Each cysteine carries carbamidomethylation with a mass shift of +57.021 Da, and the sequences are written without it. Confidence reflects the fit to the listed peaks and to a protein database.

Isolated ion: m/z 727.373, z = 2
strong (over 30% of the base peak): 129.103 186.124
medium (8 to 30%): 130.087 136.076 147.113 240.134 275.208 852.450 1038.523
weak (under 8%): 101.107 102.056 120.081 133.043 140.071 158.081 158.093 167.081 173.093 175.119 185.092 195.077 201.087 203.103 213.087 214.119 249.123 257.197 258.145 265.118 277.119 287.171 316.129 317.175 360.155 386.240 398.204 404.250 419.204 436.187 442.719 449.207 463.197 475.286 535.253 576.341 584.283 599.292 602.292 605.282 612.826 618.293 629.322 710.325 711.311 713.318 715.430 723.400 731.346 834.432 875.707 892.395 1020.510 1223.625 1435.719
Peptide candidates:
1) ETGKWEFTAEKK - 0.99
Mods: none
Molecular formula: C66H100N16O21
Calculated monoisotopic mass: 1452.7249 Da
Measured neutral mass: 1452.731 Da
Order not fixed by the main ion series: E1-T2, G3-K4
Peak assignments: 101.107 is imm(K); 102.056 is a1; 120.081 is imm(F); 129.103 is y1-H2O; 130.087 is y1-NH3; 147.113 is y1; 203.103 is a2; 213.087 is b2-H2O; 257.197 is y2-H2O; 275.208 is y2; 287.171 is int. TGK; 386.240 is y3-H2O; 398.204 is b4-H2O; 404.250 is y3; 463.197 is int. WEF; 475.286 is y4; 576.341 is y5; 584.283 is b5-H2O; 602.292 is b5; 713.318 is b6-H2O; 723.400 is y6; 731.346 is b6; 834.432 is y7-H2O; 852.450 is y7; 1020.510 is y8-H2O; 1038.523 is y8; 1223.625 is y10

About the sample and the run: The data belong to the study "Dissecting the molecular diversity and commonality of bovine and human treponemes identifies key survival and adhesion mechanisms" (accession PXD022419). Recorded for this sample: material: cell pellet. Protease used: trypsin. MS instrument: Q Exactive.